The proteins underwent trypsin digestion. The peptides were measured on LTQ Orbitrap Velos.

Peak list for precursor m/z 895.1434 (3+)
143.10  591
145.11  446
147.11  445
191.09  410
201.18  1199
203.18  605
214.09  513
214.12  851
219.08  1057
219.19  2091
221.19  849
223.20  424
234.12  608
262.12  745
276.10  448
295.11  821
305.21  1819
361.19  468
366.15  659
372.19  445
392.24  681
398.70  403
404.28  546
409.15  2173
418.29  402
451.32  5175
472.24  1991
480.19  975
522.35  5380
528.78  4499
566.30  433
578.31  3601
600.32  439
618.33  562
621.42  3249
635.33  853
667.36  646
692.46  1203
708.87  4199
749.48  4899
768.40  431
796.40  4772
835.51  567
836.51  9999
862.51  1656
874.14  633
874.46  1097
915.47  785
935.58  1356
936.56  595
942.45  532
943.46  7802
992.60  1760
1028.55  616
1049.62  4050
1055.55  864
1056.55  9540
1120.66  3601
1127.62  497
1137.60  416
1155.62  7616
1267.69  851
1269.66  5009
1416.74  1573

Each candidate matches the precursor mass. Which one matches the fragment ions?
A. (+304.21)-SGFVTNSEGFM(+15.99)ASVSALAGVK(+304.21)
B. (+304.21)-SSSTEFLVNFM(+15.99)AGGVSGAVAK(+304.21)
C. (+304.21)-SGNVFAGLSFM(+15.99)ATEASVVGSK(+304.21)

B.

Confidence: firm, 99%
Matched peaks: 191.09 -> M(+15.99)A-CO internal; 214.12 -> VN internal; 219.08 -> M(+15.99)A internal; 234.12 -> NF-CO internal; 262.12 -> NF internal; 276.10 -> M(+15.99)AG internal; 295.11 -> FM(+15.99) internal; 305.21 -> tag ion; 361.19 -> VNF internal; 366.15 -> FM(+15.99)A internal; 392.24 -> b1; 409.15 -> NFM(+15.99) internal; 451.32 -> y1; 480.19 -> NFM(+15.99)A internal; 522.35 -> y2; 566.30 -> b3; 621.42 -> y3; 667.36 -> b4; 692.46 -> y4; 749.48 -> y5; 768.40 -> a5; 796.40 -> b5; 836.51 -> y6; 915.47 -> a6; 935.58 -> y7; 943.46 -> b6; 992.60 -> y8; 1028.55 -> a7; 1049.62 -> y9; 1056.55 -> b7; 1120.66 -> y10; 1127.62 -> a8; 1137.60 -> b8-H2O; 1155.62 -> b8; 1267.69 -> y11; 1269.66 -> b9; 1416.74 -> b10